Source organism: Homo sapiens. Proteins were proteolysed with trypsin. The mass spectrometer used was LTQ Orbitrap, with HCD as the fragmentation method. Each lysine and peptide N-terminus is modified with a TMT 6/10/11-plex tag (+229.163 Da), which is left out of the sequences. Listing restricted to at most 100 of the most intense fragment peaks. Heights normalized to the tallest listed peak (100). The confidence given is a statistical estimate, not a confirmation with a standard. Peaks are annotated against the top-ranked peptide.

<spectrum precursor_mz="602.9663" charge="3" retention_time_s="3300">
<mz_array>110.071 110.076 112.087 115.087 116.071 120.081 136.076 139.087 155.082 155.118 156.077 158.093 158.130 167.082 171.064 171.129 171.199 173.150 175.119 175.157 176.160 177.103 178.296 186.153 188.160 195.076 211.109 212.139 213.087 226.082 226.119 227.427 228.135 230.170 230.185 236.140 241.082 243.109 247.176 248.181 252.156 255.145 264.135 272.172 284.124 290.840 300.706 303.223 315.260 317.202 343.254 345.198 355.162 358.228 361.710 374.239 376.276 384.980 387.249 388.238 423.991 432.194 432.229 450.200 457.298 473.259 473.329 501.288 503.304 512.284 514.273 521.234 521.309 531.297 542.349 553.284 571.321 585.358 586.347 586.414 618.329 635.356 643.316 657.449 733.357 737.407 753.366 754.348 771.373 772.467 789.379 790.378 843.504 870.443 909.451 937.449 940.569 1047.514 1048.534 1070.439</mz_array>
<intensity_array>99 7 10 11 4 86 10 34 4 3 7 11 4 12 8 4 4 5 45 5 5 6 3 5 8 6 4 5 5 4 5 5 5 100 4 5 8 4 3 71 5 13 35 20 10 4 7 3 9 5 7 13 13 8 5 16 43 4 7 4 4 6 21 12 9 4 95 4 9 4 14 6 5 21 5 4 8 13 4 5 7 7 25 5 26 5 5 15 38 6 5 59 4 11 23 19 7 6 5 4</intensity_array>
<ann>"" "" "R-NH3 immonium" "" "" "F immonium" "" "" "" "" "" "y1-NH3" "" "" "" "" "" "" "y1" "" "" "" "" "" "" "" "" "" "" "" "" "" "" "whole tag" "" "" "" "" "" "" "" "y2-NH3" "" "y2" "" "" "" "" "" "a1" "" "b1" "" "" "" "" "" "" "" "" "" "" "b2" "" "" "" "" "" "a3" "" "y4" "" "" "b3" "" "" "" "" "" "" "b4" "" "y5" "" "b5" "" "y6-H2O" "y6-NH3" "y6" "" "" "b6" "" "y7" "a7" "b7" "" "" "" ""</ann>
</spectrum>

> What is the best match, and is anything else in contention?
DSVSDGFVQENQPR
Assignment confidence: 0.99

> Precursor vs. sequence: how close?
The deviation from the calculated m/z of 602.9655 is +1.3 ppm.